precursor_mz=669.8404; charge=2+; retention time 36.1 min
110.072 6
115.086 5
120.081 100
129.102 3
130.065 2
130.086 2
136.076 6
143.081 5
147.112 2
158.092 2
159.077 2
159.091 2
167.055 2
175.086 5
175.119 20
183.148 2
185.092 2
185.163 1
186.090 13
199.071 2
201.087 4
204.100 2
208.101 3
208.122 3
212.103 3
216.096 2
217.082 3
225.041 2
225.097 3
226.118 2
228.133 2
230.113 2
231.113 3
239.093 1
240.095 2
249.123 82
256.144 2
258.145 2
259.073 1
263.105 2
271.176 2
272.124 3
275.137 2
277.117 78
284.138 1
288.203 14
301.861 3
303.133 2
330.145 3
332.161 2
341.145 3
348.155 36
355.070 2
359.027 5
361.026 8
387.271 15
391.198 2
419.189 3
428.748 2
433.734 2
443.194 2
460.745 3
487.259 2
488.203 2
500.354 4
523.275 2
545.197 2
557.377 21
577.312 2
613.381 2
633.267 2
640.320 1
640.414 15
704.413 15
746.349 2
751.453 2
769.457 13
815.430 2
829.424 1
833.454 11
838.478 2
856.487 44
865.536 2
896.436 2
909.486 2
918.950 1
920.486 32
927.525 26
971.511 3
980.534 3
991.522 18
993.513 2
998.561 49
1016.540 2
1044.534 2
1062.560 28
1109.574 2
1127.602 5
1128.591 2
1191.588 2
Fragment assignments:
ion	m/z
y1 +R	175.119
y2 +L	288.203
y3 +V	387.271
y4 +L	500.354
y5 +G	557.377
y6 +M(ox)	704.413
y7 +E	833.454
y8 +S	920.486
y8^2	460.745
y9 +A	991.522
y10 +A	1062.560
b2 +FE	277.117
b3 +A	348.155
b4 +A	419.189
y1-NH3	158.092
y2-NH3	271.176
y6-CH4SO	640.414
y7-CH4SO	769.457
y8-CH4SO	856.487
y8-CH4SO^2	428.748
y9-CH4SO	927.525
y9-H2O^2	487.259
y10-CH4SO	998.561
y10-NH3^2	523.275
y11-CH4SO	1127.602
b3-H2O	330.145
a2	249.123
a4	391.198
int AA-CO	115.086
int AA	143.081
int AS	159.077
int SE-H2O	199.071
int EA	201.087
int AAS-H2O	212.103
int SE	217.082
int AAS	230.113
int EAA	272.124
immonium F	120.081
Hits:
* FEAASEM(ox)GLVLR: 99%
Mods: oxidation on M7; Monoisotopic mass: 1337.6649 Da; Precursor error: +1.0 ppm; Explained intensity: 81%; Cleavages seen: 10 of 11; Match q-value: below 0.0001

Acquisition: Proteolysis was carried out with trypsin. For these measurements the instrument was Q Exactive and fragmentation was done by HCD.